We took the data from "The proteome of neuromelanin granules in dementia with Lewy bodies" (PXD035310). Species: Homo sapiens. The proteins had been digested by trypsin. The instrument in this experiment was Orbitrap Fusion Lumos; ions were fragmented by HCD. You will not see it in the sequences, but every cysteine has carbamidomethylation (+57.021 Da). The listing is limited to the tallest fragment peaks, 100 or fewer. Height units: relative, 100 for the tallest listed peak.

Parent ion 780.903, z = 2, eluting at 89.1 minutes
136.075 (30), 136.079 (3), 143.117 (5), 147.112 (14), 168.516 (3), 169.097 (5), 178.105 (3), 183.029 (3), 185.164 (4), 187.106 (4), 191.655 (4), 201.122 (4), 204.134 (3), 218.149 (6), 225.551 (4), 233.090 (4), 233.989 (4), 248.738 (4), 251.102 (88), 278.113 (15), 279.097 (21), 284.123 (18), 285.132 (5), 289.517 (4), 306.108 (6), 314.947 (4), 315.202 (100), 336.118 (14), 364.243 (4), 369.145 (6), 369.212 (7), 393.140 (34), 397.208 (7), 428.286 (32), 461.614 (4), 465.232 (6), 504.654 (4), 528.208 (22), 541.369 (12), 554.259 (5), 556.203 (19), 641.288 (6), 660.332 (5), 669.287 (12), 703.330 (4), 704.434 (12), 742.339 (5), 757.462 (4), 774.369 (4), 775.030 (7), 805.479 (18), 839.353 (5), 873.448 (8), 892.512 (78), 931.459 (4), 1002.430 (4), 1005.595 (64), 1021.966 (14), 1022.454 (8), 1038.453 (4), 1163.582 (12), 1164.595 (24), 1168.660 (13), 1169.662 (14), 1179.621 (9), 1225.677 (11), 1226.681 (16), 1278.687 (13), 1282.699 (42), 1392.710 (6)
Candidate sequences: {"DYGGYLSTYILPAK": 0.99}
Chemical formula: C74H109N15O22 | Calculated monoisotopic mass: 1559.7872 Da | Organism: Homo sapiens | Residues the ladder does not order: D1-Y2
Annotation:
y1	147.112
y2	218.149
y3	315.202
y4	428.286
y5	541.369
y6	704.434
y7	805.479
y8	892.512
y9	1005.595
y10	1168.660
y11	1225.677
y12	1282.699
b2	279.097
b3	336.118
b4	393.140
b5	556.203
b6	669.287
y2-17	201.122
b8-18	839.353
a2	251.102
a5	528.208
a6	641.288
int PA	169.097
int YGG	278.113
int YLST	465.232
imm Y	136.075
y10 M+1	1169.662
y11 M+1	1226.681